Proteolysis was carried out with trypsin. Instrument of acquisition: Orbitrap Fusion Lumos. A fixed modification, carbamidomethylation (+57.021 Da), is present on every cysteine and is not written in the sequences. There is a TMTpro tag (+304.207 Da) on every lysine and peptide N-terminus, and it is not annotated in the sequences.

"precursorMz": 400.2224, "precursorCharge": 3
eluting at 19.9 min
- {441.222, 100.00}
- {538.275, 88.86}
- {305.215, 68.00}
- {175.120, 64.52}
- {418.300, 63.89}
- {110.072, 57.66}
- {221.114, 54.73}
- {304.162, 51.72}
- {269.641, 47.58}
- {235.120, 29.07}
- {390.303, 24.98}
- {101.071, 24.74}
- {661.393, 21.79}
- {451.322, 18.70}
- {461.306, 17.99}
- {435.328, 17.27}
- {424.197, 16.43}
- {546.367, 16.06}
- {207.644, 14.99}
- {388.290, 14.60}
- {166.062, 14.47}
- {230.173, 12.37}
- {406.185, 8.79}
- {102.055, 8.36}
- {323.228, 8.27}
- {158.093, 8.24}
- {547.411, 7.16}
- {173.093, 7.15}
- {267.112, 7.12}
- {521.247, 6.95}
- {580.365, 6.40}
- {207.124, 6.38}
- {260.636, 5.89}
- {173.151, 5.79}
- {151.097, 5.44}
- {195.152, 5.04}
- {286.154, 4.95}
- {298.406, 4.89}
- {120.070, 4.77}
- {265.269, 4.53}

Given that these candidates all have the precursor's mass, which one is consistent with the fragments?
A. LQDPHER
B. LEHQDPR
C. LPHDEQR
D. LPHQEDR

A, peptide LQDPHER. Matching the b and y ions to the spectrum gives 8 for A, 2 for B, 2 for C and 2 for D.

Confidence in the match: confident, 99%
Ion assignments:
175.12: y1
304.16: y2
441.22: y3
221.11: y3^2
538.28: y4
269.64: y4^2
418.30: b1
661.39: b3
158.09: y1-NH3
286.15: y2-H2O
424.20: y3-NH3
521.25: y4-NH3
260.64: y4-H2O^2
390.30: a1
207.12: int. PH-CO
235.12: int. PH
267.11: int. HE
101.07: Imm-Q
102.06: Imm-E
110.07: Imm-H
305.22: whole tag